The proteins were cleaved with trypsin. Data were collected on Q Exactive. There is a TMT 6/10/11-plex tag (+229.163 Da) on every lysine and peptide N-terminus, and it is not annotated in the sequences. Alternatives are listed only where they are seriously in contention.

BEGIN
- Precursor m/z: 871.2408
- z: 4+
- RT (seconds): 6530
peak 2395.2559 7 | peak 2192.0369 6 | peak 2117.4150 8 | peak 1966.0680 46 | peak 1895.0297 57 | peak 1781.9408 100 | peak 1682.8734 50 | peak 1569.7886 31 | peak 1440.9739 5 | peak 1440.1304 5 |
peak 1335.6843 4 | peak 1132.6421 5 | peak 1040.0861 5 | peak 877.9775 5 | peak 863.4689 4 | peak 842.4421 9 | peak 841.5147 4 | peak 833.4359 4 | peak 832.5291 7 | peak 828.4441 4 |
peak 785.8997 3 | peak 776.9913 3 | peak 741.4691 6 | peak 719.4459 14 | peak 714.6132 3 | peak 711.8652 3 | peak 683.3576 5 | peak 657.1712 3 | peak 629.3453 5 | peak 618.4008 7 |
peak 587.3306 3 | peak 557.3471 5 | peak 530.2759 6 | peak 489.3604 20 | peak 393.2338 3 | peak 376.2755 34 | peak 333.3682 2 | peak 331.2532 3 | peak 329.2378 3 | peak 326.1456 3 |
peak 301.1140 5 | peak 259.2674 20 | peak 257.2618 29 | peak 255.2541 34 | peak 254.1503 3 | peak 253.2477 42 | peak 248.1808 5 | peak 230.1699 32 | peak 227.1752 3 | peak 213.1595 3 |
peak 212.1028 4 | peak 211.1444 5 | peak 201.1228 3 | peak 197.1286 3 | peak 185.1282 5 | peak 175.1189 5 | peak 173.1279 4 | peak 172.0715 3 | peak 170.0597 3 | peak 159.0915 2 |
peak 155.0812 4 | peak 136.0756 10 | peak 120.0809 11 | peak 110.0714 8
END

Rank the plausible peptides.
YGFTAVDRPEGFLVLAIASLGNEITELK
Estimated probability: 99%

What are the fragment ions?
y1 at 376.28, y2 at 489.36, y3 at 618.40, y4 at 719.45, y5 at 832.53, y8 at 1132.64, b1 at 393.23, b10^2 at 683.36, b11^2 at 711.87, b12 at 1569.79, b13 at 1682.87, b14 at 1781.94, b15 at 1895.03, b16 at 1966.07, b17^2 at 1040.09, b13-NH3^2 at 833.44, int GN at 172.07, int SL-CO at 173.13, int LA at 185.13, int SL at 201.12, int LV at 213.16, int GNE at 301.11, immonium F at 120.08, immonium Y at 136.08, intact tag at 230.17

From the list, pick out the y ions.
y1, y2, y3, y4, y5 and y8.

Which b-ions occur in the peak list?
b1, b10, b11, b12, b13, b14, b15, b16 and b17.